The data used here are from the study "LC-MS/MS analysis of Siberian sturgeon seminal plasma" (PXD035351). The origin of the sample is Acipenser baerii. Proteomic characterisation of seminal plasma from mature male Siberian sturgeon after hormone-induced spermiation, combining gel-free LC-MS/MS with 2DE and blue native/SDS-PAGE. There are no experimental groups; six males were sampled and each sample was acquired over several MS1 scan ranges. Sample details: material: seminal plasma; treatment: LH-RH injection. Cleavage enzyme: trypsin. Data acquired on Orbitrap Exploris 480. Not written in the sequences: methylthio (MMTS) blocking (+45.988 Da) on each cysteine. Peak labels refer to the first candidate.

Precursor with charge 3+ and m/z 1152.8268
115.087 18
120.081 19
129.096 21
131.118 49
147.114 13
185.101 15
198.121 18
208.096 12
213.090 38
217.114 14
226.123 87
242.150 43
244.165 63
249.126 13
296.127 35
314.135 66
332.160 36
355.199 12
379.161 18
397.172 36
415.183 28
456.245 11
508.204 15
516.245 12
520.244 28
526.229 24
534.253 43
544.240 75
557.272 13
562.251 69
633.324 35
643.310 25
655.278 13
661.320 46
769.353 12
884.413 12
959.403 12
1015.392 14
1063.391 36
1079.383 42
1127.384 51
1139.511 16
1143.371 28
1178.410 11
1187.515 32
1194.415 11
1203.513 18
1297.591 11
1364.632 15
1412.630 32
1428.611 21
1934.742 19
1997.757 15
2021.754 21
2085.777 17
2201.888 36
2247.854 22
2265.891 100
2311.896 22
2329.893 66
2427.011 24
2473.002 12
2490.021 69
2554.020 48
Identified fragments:
120.081,immonium F
147.114,y(1)
242.150,b(2)
244.165,y(2)
355.199,y(3)-H2O
1143.371,y(9)
2085.777,y(17)
2311.896,y(19)-H2O
2329.893,y(19)
Possible peptides:
- IQPDTTFVPQPFSPDMFHLDPDMCDM(diox)EPK 20%
- IQPDTTFVPQPFSPDMFHLDPDM(diox)CDMEPK 20%
The site of the modification is ambiguous.
Measured neutral mass: 3455.459 Da